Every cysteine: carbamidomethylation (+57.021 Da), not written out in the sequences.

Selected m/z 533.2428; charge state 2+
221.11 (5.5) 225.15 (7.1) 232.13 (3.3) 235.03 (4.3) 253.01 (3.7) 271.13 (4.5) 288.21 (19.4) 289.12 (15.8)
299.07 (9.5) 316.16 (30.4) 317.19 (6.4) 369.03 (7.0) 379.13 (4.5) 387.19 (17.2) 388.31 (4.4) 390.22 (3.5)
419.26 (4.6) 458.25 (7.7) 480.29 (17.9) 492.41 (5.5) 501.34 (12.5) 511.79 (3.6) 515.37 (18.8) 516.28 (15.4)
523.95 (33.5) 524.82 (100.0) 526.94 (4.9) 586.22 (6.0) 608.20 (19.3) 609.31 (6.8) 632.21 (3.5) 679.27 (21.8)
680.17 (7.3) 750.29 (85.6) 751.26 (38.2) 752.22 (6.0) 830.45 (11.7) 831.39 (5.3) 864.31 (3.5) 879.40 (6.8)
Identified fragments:
232.13 y2 +GR
379.13 y3 +M(ox)
480.29 y4 +T
608.20 y5 +Q
679.27 y6 +A
750.29 y7 +A
879.40 y8 +E
316.16 b2 +WE
387.19 b3 +A
458.25 b4 +A
586.22 b5 +Q
299.07 b2-NH3
288.21 a2
523.95 precursor-H2O(2+)
388.31 b3 M+1
609.31 y5 M+1
680.17 y6 M+1
751.26 y7 M+1
Sequences that fit: {"WEAAQTM(ox)GR": "99%"}
Molecular formula: C44H68N14O15S; Calculated monoisotopic mass: 1064.4709 Da; Backbone bonds with an ion: 7 of 8; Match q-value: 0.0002; Protein: Puromycin-sensitive aminopeptidase (KP509_03G019600, A0A8T2UXW5); Measured neutral mass: 1064.471 Da; Stretches of unproven order: G8-R9

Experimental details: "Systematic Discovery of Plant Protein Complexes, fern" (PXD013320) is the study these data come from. Biological source: Ceratopteris richardii. Protease for the digest: trypsin. Instrument | Orbitrap Fusion. Fragments were measured at unit resolution, so match them within 0.5 m/z.